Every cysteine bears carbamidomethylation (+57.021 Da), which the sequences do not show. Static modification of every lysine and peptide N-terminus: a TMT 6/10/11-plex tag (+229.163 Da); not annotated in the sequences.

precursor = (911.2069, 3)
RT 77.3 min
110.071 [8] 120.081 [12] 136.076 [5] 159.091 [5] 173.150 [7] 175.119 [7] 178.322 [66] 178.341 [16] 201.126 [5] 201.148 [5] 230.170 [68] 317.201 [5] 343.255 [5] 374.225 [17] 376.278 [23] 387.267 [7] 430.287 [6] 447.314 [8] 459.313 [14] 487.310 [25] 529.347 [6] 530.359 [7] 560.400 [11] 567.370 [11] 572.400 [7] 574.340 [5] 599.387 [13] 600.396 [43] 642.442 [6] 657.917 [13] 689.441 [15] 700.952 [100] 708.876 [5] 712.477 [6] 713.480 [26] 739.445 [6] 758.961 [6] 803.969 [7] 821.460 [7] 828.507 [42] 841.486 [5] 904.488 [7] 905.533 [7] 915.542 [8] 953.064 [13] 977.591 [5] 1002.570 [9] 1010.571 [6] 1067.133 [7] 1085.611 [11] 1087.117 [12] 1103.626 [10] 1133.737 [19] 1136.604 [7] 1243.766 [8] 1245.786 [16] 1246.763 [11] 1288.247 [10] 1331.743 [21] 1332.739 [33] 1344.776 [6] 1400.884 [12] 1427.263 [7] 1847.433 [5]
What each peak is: 700.95 y9^2, 230.17 whole tag, 600.40 b4, 828.51 b6, 1332.74 b11 isotope, 713.48 b5, 487.31 b3, 376.28 y1, 1331.74 b11, 1133.74 y6, 374.23 b2, 689.44 y4, 459.31 a3, 1400.88 y9, 567.37 y6^2, 1085.61 b9-H2O, 560.40 y3, 1103.63 b9, 1002.57 b8, 447.31 y2, 915.54 b7, 572.40 a4, 905.53 prec-NH3^3, 430.29 y2-NH3, 201.13 int(SL), 574.34 int(SKE)
Candidate: GSLLIDSSTIDPAVSKELAK - 99%
Calculated mass: 2730.5987 Da
Precursor error: +0.0 ppm
Explained intensity: 61%
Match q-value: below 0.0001
Precursor neutral mass: 2730.599 Da
Order not shown by the fragments: G1-S2, I10-D11, P12-V14, S15-K16

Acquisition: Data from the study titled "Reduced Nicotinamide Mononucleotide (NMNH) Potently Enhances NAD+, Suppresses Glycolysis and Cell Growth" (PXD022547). Organism(s): Homo sapiens. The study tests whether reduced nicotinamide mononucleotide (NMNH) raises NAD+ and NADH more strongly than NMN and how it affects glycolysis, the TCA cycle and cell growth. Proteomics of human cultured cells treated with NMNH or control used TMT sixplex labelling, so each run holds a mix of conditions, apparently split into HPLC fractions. The peptides come from proteins digested with trypsin. How were the spectra acquired? On Orbitrap Fusion Lumos, using HCD.